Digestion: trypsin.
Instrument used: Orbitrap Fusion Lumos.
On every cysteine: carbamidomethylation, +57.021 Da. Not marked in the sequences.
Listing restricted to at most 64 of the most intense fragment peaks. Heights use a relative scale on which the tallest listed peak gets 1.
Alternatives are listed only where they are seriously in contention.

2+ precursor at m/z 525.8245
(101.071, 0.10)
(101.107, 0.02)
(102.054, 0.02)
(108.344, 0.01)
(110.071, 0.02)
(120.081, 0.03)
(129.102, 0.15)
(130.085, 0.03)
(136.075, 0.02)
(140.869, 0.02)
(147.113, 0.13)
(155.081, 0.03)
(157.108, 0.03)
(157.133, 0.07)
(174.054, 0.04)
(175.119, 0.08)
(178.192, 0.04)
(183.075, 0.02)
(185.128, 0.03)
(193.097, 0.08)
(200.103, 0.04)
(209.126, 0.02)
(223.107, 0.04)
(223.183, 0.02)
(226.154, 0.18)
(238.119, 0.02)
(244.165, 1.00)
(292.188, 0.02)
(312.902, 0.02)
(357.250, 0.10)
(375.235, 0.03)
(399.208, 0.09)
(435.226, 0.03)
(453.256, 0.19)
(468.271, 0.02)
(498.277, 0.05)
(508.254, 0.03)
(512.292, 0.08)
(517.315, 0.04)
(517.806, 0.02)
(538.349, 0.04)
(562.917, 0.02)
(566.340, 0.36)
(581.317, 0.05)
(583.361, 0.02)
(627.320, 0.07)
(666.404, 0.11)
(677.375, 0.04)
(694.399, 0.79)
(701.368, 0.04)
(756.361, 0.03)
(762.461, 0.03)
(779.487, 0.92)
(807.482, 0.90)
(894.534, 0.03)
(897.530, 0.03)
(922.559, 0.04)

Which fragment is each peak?
mz,ion
147.113,y1 +K
244.165,y2 +P
357.250,y3 +L
894.534,y9
453.256,b5
566.340,b6 +L
694.399,b7 +Q
807.482,b8 +L
129.102,y1-H2O
130.085,y1-NH3
226.154,y2-H2O
375.235,y7-NH3^2
677.375,b7-NH3
538.349,a6
666.404,a7
779.487,a8
517.315,parent-NH3^2
157.133,int(AL-CO)
185.128,int(AL)
101.071,imm. Q
101.107,imm. K

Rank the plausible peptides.
RGAPALQLPK
How sure: secure

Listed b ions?
b5, b6, b7 and b8.

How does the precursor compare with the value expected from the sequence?
Against the calculated m/z of 525.8246, the error is -0.1 ppm.